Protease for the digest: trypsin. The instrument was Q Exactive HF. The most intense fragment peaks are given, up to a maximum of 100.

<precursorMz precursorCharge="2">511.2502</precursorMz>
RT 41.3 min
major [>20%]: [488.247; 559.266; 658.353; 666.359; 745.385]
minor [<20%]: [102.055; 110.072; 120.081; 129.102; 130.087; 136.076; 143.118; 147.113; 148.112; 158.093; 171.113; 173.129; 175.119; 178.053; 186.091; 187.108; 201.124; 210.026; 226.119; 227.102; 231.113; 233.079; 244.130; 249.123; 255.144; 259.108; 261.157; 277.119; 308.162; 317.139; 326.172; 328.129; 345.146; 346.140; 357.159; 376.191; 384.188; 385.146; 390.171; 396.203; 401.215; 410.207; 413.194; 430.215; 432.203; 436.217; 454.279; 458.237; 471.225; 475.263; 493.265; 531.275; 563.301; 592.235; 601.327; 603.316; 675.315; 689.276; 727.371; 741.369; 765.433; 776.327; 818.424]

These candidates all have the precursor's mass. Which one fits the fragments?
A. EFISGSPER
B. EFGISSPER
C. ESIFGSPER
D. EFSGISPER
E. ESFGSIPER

D, which is EFSGISPER. Matching the b and y ions to the spectrum gives 5 for A, 5 for B, 3 for C, 7 for D and 4 for E.

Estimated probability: 99%
What each peak is: {"a(1)": 102.055, "imm F": 120.081, "internal-GI-CO": 143.118, "y(1)-NH3": 158.093, "internal-GI": 171.113, "internal-IS-CO": 173.129, "y(1)": 175.119, "internal-IS": 201.124, "internal-PE": 227.102, "a(2)": 249.123, "b(2)-H2O": 259.108, "b(2)": 277.119, "b(3)-H2O": 346.140, "y(3)-NH3": 384.188, "y(3)": 401.215, "y(4)-NH3": 471.225, "y(4)": 488.247, "y(5)": 601.327, "y(6)": 658.353, "y(7)-H2O": 727.371, "y(7)": 745.385}